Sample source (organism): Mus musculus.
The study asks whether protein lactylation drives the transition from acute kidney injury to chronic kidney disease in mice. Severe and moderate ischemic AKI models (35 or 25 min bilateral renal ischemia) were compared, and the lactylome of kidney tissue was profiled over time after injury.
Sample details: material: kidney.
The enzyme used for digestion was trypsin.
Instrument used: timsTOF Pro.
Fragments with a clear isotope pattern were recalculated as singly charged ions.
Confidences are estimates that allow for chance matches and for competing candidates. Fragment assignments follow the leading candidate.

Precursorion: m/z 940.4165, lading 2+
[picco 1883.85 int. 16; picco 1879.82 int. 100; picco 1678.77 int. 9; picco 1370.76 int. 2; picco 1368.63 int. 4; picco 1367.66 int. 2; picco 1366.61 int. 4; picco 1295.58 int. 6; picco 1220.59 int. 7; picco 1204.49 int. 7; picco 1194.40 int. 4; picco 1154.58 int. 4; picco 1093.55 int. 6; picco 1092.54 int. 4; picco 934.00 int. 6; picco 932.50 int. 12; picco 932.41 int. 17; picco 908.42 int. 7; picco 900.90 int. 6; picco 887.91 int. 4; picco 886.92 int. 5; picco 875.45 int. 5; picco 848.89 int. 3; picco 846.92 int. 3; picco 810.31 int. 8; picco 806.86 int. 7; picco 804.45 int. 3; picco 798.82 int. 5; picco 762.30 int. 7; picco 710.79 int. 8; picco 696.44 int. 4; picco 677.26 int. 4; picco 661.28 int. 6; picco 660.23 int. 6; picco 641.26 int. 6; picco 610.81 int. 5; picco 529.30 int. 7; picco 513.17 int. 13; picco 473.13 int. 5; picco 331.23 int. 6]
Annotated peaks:
  331.23 y3 +ALK
  804.45 y7
  932.50 y9 +GA
  1092.54 y10 +C[+57.0215]
  1220.59 y11 +Q
  610.81 y11++
  1367.66 y12 +F
  513.17 b4
  660.23 b5 +F
  887.91 y15-H2O++
  908.42 precursor-CH4SO++
  1879.82 precursor
Likeliest peptide: SDYM[+15.9949]FQC[+57.0215]GADGSK[+86.0368]ALK [toss-up, 40%] or other [toss-up, 60%]
Measured neutral mass: 1878.818 Da